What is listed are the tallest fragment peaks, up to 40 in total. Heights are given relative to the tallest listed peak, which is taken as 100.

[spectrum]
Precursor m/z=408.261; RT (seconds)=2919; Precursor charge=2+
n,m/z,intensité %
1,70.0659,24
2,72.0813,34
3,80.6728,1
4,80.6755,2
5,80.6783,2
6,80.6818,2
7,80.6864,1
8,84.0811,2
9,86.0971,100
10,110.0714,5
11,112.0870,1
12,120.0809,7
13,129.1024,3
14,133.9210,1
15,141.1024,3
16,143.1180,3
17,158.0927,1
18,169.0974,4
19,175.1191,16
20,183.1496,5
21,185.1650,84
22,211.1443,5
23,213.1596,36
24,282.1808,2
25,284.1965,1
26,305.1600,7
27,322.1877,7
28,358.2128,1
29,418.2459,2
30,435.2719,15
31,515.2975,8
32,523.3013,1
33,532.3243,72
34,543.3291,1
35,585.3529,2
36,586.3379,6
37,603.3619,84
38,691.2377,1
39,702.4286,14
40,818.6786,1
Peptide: LVAPLFR
Est. probability: 99%
Explained intensity: 95%; Protein: Hepatopoietin-A (A0A3Q0KP79); Residues: 493-499; Stretches of unproven order: none
Explained peaks:
m/z 70.0659: Imm-P
m/z 72.0813: Imm-V
m/z 86.0971: Imm-L/I
m/z 112.0870: Imm-R-NH3
m/z 120.0809: Imm-F
m/z 141.1024: internal-AP-CO
m/z 158.0927: y1-NH3
m/z 169.0974: internal-AP
m/z 175.1191: y1
m/z 183.1496: internal-PL-CO
m/z 185.1650: a2
m/z 211.1443: internal-PL
m/z 213.1596: b2
m/z 282.1808: internal-APL
m/z 284.1965: b3
m/z 305.1600: y2-NH3
m/z 322.1877: y2
m/z 358.2128: internal-PLF
m/z 418.2459: y3-NH3
m/z 435.2719: y3
m/z 515.2975: y4-NH3
m/z 532.3243: y4
m/z 586.3379: y5-NH3
m/z 603.3619: y5
m/z 702.4286: y6

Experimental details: The sample was obtained from Schistosoma mansoni. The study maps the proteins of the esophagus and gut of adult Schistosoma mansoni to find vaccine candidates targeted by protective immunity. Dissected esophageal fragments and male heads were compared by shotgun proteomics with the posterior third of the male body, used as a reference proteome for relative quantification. Experimental condition: material: esophageal fragment; time: adult, 45 days after mouse infection. Proteins were proteolysed with trypsin.